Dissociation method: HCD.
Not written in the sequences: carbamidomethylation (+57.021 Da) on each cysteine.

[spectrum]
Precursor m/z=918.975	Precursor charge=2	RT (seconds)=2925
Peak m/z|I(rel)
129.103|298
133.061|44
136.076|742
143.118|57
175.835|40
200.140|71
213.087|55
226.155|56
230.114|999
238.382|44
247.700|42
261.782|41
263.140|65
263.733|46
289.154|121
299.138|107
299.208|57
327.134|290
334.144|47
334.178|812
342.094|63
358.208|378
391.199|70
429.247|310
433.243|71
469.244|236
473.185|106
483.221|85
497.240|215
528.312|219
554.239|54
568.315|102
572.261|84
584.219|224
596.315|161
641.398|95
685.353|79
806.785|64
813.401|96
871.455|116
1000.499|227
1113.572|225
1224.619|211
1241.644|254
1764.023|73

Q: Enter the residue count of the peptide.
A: Length: 16 residues.

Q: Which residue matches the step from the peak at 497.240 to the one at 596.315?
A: Gap: 99.075 | Match: valine (V) | Residue mass: 99.068

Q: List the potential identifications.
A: {"GIYYVQLEDDIVAKPN": 0.99}

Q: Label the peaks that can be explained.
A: 133.061 -> y1, 230.114 -> y2, 358.208 -> y3, 429.247 -> y4, 528.312 -> y5, 641.398 -> y6, 871.455 -> y8, 1000.499 -> y9, 1113.572 -> y10, 1241.644 -> y11, 334.178 -> b3, 497.240 -> b4, 596.315 -> b5, 213.087 -> y2-17, 1224.619 -> y11-17, 143.118 -> a2, 469.244 -> a4, 568.315 -> a5, 200.140 -> int. AK, 226.155 -> int. KP, 263.140 -> int. YV, 299.138 -> int. YY-28, 299.208 -> int. VAK, 327.134 -> int. YY, 391.199 -> int. YVQ, 473.185 -> int. LEDD, 136.076 -> imm. Y

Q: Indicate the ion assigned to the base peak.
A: m/z 230.114 corresponds to y2, i.e. the last 2 residues (PN), charge 1+.

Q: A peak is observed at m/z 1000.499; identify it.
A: You are looking at y9 at m/z 1000.499, which corresponds to the last 9 residues (EDDIVAKPN), charge 1+.

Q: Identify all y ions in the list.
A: y1, y2, y3, y4, y5, y6, y8, y9, y10 and y11.

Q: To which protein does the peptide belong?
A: Alpha-1,3-mannosyl-glycoprotein 4-beta-N-acetylglucosaminyltransferase B (MGAT4B, Q9UQ53), residues 260 to 275.